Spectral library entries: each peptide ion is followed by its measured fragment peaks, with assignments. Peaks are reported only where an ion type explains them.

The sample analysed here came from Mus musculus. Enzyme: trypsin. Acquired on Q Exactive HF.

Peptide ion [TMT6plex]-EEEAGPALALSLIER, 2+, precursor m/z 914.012
    1469.805/12 "y14 isotope"
    1468.805/9 "y14"
    1340.766/14 "y13 isotope"
    1339.763/11 "y13"
    1211.728/20 "y12 isotope"
    1210.724/19 "y12"
    1140.683/20 "y11 isotope"
    1139.681/19 "y11"
    1097.570/14 "b9"
    1082.662/14 "y10"
    1026.532/19 "b8"
    801.489/9 "y7"
    745.358/44 "b5"
    727.350/9 "b5-18"
    688.337/26 "b4"
    660.342/11 "a4"
    617.300/59 "b3"
    589.305/26 "a3"
    488.256/41 "b2"
    460.261/21 "a2"
    359.213/44 "b1"
    353.219/7 "int(PALA)"
    331.218/33 "a1"
    287.135/8 "y2-17"
    230.171/100 "tag ion"
    226.119/10 "int(AGP)"
    201.124/9 "int(LS)"
    175.119/74 "y1"
    158.093/11 "y1-17"
    112.088/9 "R-17 immonium"
    102.056/7 "E immonium"
Match confidence: almost certain, 99%

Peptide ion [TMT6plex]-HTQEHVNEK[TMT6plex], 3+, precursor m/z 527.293
    862.435/7 "b5"
    725.379/43 "b4"
    718.429/16 "y4"
    697.386/21 "a4"
    619.362/41 "y3"
    602.334/7 "y3-17"
    596.337/22 "b3"
    568.342/3 "a3"
    505.320/14 "y2"
    487.309/2 "y2-18"
    468.277/14 "b2"
    450.268/4 "b2-18"
    440.285/2 "a2"
    431.723/18 "b5^2"
    376.276/23 "y1"
    367.229/15 "b1"
    363.193/3 "b4^2"
    339.234/4 "a1"
    298.672/8 "b3^2"
    289.666/4 "b3-18^2"
    267.110/2 "int(EH)"
    258.110/2 "int(QE)"
    249.099/3 "int(EH-18)"
    237.135/2 "int(HV)"
    230.171/43 "tag ion"
    225.637/3 "b2-18^2"
    214.118/2 "int(VN)"
    209.140/4 "int(HV-28)"
    110.072/100 "H immonium"
    102.056/4 "E immonium"
    101.071/2 "Q immonium"
Match confidence: almost certain, 99%

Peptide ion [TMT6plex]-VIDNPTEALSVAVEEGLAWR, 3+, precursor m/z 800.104
    1251.682/8 "b10-18"
    1216.635/17 "y11"
    1129.602/10 "y10"
    1069.575/19 "b8"
    1030.534/30 "y9"
    998.538/20 "b7"
    980.529/3 "b7-18"
    970.542/4 "a7"
    959.497/22 "y8"
    869.496/10 "b6"
    860.427/17 "y7"
    851.485/13 "b6-18"
    768.446/4 "b5"
    731.386/17 "y6"
    671.394/100 "b4"
    654.369/4 "b4-17"
    643.398/4 "a4"
    602.342/26 "y5"
    557.351/41 "b3"
    545.320/5 "y4"
    442.324/10 "b2"
    432.236/12 "y3"
    415.210/5 "y3-17"
    361.199/11 "y2"
    344.172/10 "y2-17"
    329.239/11 "b1"
    316.115/4 "int(EEG)"
    301.244/5 "a1"
    300.156/5 "int(AVE)"
    258.145/4 "int(SVA)"
    258.125/5 "int(AW)"
    230.171/11 "tag ion"
    201.124/5 "int(LS)"
    187.108/5 "int(SV)"
    183.113/4 "int(LS-18)"
    175.119/26 "y1"
    171.113/12 "int(VA)"
    159.113/4 "int(SV-28)"
    159.092/9 "W immonium"
    158.093/5 "y1-17"
    143.118/5 "int(VA-28)"
    102.056/11 "E immonium"
Match confidence: almost certain, 99%

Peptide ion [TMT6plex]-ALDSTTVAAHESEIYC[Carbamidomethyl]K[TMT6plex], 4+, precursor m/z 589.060
    1059.591/38 "b9"
    988.554/27 "b8"
    917.516/15 "b7"
    899.504/5 "b7-18"
    889.519/3 "a7"
    818.447/21 "b6"
    800.438/13 "b6-18"
    790.452/2 "a6"
    771.387/6 "b13^2"
    762.382/7 "b13-18^2"
    717.398/9 "b5"
    706.867/9 "b12^2"
    699.374/28 "y3"
    697.860/11 "b12-18^2"
    689.405/3 "a5"
    663.350/18 "b11^2"
    616.351/10 "b4"
    598.828/12 "b10^2"
    598.339/6 "b4-18"
    536.307/80 "y2"
    529.320/31 "b3"
    519.281/3 "y2-17"
    483.185/5 "int(HESE)"
    425.178/3 "int(AHES)"
    414.293/9 "b2"
    409.183/4 "int(AAHE)"
    376.276/55 "y1"
    338.147/7 "int(AHE)"
    301.208/10 "b1"
    280.141/7 "int(AAH)"
    273.212/3 "a1"
    268.657/6 "y2^2"
    267.109/13 "int(HE)"
    260.143/4 "y2-17^2"
    249.099/4 "int(HE-18)"
    239.114/4 "int(HE-28)"
    230.170/27 "tag ion"
    209.104/8 "int(AH)"
    181.108/6 "int(AH-28)"
    136.076/100 "Y immonium"
    133.043/8 "C(cam) immonium"
    110.072/66 "H immonium"
Match confidence: almost certain, 99%